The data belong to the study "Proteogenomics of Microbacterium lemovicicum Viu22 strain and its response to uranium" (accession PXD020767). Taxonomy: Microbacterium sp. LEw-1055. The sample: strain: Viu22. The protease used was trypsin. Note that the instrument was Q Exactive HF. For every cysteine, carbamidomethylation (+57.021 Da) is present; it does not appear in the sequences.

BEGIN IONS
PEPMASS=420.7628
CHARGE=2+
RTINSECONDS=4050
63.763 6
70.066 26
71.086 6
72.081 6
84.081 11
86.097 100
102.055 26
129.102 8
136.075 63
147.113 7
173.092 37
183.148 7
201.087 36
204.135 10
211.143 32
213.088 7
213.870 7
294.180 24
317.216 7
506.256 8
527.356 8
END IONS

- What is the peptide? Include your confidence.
  * AELPLIGK (0.99)

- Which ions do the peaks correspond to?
  86.10 imm(L/I) | 173.09 a2 | 201.09 b2 | 211.14 internal LP | 102.06 imm(E) | 70.07 imm(P) | 84.08 imm(K-17) | 204.14 y2 | 129.10 y1-18 | 527.36 y5 | 147.11 y1 | 317.22 y3 | 183.15 internal LP-28

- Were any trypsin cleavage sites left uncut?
  None were missed.

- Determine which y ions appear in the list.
  y1, y2, y3 and y5.

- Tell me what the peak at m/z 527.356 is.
  The annotation at m/z 527.356 is y5, which stands for the last 5 residues (PLIGK), charge 1+.

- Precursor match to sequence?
  The calculated m/z is 420.7631, so the error is -0.7 ppm.